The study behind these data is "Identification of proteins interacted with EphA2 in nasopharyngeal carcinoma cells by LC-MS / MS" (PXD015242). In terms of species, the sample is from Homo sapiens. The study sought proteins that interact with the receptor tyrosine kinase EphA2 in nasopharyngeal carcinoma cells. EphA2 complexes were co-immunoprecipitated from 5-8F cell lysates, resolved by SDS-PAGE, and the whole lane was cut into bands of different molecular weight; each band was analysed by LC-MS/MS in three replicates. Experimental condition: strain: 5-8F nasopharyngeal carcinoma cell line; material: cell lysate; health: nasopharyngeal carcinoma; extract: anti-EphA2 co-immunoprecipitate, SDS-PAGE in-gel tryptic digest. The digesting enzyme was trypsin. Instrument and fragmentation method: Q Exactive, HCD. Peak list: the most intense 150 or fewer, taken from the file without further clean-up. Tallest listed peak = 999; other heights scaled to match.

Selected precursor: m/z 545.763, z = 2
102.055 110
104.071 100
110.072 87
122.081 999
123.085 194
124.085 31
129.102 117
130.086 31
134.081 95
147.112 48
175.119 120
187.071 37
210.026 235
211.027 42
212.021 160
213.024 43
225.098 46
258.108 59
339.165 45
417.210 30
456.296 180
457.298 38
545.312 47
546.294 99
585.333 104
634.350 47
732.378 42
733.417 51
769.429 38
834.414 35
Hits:
- AGETM[Oxidation]EPALR (confidence 99%)
Modified residues: oxidation on M5
Elemental formula: C44H75N13O17S
Calculated mass: 1089.5125 Da
Share of listed intensity explained: 21%
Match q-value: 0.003
Protein match: Uridine-cytidine kinase-like 1 (UCKL1, Q9NWZ5)
Protein positions: 402-411
Taxon: Homo sapiens
Stretches of unproven order: A1-E3, P7-L9
Fragment annotation:
456.296 y4
175.119 y1
102.055 immonium E
585.333 y5
258.108 b3
732.378 y6
457.298 y4 isotope
417.210 y7 2+